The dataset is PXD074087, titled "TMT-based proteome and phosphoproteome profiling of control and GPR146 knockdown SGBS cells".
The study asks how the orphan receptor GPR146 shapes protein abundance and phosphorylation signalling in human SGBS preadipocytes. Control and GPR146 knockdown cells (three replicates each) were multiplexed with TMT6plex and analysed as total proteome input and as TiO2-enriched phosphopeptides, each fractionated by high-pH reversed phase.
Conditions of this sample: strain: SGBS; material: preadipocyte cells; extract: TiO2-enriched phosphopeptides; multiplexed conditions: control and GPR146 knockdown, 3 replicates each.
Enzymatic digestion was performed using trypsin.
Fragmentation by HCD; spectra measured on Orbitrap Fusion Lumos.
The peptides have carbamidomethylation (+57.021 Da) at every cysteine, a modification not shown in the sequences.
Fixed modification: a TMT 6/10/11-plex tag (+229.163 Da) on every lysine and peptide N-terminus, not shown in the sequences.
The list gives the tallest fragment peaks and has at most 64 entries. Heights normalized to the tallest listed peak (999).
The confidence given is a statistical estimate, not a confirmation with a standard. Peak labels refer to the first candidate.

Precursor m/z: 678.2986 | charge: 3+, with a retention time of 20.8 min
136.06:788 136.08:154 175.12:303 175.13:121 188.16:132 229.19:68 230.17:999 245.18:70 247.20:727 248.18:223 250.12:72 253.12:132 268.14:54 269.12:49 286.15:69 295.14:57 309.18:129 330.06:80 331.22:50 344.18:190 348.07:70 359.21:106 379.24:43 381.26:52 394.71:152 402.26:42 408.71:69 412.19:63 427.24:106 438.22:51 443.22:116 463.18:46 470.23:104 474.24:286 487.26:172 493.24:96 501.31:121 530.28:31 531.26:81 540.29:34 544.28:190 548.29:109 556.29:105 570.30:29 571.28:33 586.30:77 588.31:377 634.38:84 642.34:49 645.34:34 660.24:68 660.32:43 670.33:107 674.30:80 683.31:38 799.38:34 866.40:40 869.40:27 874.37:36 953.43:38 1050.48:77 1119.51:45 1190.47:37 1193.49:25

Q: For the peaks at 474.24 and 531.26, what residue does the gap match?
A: Measured gap 57.02 versus residue mass 57.02: a match to glycine (G).

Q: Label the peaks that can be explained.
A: y(1)+ +R at 175.12 | y(4)+ +PSQ at 487.26 | y(5)+ +T at 588.31 | y(7)+ +YD at 866.40 | y(8)+ +S at 953.43 | y(9)+ +P at 1050.48 | b(1)+ +E at 359.21 | b(2)+ +D at 474.24 | b(3)+ +G at 531.26 | b(4)++ +R at 344.18 | b(5)++ +E at 408.71 | y(2)-NH3+ at 286.15 | y(4)-NH3+ at 470.23 | y(5)-H2O+ at 570.30 | y(5)-NH3+ at 571.28 | y(10)-H3PO4+ at 1119.51 | b(4)-NH3+ at 670.33 | b(5)-NH3+ at 799.38 | b(6)-H3PO4++ at 443.22 | b(10)-H3PO4++ at 674.30 | a(1)+ at 331.22 | int PSYD at 463.18 | immonium Y at 136.08 | intact tag at 230.17

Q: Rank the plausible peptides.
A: EDGRES(+79.97)PSYDTPSQR
How sure: 99%